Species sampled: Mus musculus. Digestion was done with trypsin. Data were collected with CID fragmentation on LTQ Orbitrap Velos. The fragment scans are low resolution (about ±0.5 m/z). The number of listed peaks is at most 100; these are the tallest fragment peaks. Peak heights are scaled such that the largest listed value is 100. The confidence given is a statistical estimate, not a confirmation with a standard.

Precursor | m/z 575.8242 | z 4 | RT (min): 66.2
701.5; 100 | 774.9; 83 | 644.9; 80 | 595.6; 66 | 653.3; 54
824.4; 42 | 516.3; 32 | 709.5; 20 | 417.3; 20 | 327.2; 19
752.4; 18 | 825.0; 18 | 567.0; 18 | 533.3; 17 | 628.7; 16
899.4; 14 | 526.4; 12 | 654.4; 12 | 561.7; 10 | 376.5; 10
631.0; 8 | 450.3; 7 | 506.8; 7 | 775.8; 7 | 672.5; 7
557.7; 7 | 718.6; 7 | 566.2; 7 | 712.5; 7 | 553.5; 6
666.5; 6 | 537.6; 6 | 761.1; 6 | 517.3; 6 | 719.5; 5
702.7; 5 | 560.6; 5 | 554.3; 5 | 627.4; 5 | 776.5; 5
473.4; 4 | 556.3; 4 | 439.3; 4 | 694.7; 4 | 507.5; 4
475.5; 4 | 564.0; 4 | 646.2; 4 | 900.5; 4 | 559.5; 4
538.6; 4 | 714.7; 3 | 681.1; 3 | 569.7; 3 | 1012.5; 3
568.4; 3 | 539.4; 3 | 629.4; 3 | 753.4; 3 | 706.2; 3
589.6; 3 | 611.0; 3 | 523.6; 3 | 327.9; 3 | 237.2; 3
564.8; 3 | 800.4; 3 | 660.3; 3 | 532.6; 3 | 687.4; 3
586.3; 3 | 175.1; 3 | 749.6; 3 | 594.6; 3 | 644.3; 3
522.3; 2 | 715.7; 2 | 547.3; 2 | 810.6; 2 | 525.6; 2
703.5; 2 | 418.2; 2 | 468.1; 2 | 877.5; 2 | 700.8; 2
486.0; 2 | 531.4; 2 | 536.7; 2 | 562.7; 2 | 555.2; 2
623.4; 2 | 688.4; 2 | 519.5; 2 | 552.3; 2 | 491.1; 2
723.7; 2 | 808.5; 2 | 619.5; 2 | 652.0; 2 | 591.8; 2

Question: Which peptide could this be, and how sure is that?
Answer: [+229.1629]-DRNVYPSAGVLFVHVLER
ID confidence: firm, 99%

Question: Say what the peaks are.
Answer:
y1 +R: 175.1
y3 +LE: 417.3
y4 +V: 516.3
y5 +H: 653.3
y5 2+: 327.2
y6 +V: 752.4
y7 +F: 899.4
y8 +L: 1012.5
b5: 877.5
b8 2+ +PSA: 567.0
b10 2+ +GV: 644.9
b11 2+ +L: 701.5
b12 2+ +F: 774.9
b13 2+ +V: 824.4
b15 3+ +HV: 628.7
b17 3+ +LE: 709.5
b9 2+ or b14 3+: 595.6
y3 isotope: 418.2
y4 isotope: 517.3
y5 isotope: 654.4
y6 isotope: 753.4

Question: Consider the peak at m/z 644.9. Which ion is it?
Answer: The ion b10 2+ accounts for m/z 644.9: the first 10 residues (DRNVYPSAGV), charge 2+.

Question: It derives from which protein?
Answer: Epsilon-sarcoglycan (Sgce, O70258), residues 47 to 64.

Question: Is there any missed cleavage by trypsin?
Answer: 1, on the C-terminal side of R2.